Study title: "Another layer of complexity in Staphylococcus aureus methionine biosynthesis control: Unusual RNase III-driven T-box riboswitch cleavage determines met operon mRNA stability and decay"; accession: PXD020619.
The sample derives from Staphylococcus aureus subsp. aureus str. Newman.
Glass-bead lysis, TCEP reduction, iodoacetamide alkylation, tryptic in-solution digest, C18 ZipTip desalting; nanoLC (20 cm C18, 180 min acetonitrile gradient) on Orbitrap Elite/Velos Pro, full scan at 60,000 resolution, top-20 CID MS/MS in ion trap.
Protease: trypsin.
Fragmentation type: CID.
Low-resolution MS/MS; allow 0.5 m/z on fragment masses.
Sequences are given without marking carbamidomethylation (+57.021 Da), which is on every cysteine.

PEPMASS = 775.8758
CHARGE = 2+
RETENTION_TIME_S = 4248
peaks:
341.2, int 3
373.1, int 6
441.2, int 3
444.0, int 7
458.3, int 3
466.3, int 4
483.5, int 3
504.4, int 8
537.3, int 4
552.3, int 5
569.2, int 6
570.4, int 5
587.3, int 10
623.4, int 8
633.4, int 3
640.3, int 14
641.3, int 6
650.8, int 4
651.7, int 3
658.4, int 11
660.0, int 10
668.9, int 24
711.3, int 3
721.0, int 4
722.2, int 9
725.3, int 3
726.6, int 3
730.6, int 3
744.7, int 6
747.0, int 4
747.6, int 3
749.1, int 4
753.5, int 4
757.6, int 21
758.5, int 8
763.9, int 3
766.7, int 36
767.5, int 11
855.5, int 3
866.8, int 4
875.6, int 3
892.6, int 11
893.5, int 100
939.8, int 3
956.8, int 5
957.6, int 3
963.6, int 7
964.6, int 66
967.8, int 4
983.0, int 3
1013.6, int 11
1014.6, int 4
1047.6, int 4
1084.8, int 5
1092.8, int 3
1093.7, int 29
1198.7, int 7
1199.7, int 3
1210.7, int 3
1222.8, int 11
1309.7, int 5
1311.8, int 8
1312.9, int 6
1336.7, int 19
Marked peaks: 341.2 = y3 | 504.4 = y4 | 633.4 = y5 | 893.5 = y7 | 964.6 = y8 | 1093.7 = y9 | 1222.8 = y10 | 1336.7 = y11 | 668.9 = y11++ | 458.3 = b4 | 587.3 = b5 | 658.4 = b6 | 1047.6 = b9 | 1210.7 = b10 | 1309.7 = b11 | 875.6 = y7-H2O | 660.0 = y11-H2O++ | 441.2 = b4-NH3 | 569.2 = b5-H2O | 640.3 = b6-H2O | 766.7 = parent-H2O++
Leading candidate: TLNEEAPYEYVSK[Label:13C(6)15N(2)] (confidence 99%)
Calculated mass: 1549.7392 Da | Error: -1.4 ppm | Matched intensity: 62% | Cleavages seen: 9 of 12 | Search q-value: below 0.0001 | Protein: UDP-N-acetylglucosamine 1-carboxyvinyltransferase 1 (murA1, Q931H5) | Protein positions: 81-93 | Taxon: Staphylococcus aureus